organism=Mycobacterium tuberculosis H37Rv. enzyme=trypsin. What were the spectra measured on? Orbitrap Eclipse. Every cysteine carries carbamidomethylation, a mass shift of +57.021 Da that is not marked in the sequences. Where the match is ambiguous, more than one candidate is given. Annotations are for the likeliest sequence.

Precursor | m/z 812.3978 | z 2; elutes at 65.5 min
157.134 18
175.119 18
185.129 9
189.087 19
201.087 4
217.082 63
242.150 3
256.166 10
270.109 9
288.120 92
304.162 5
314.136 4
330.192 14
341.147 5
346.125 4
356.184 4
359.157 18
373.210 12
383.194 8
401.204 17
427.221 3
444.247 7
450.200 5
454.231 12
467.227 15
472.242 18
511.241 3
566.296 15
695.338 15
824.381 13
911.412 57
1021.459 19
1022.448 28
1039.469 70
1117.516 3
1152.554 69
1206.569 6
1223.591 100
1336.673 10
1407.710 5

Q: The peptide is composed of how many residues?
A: Number of residues: 14.

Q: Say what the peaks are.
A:
mz,ion
1223.591,y10
288.120,b3
1039.469,y8
1152.554,y9
217.082,b2
911.412,y7
1022.448,y8-NH3
189.087,a2
1021.459,y8-H2O
175.119,y1
157.134,internal AI-CO
472.242,b5
401.204,b4
566.296,y4
695.338,y5
467.227,y3
824.381,y6
454.231,b5-H2O
373.210,a4
1336.673,y11
256.166,internal AIA
185.129,internal AI
270.109,b3-H2O
383.194,b4-H2O
444.247,a5
1206.569,y10-NH3
1407.710,y12
450.200,y3-NH3
304.162,y2
201.087,internal EA
346.125,internal SEE
242.150,internal IQ

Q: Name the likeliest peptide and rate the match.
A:
1. SEAIAIQSEEVYER, secure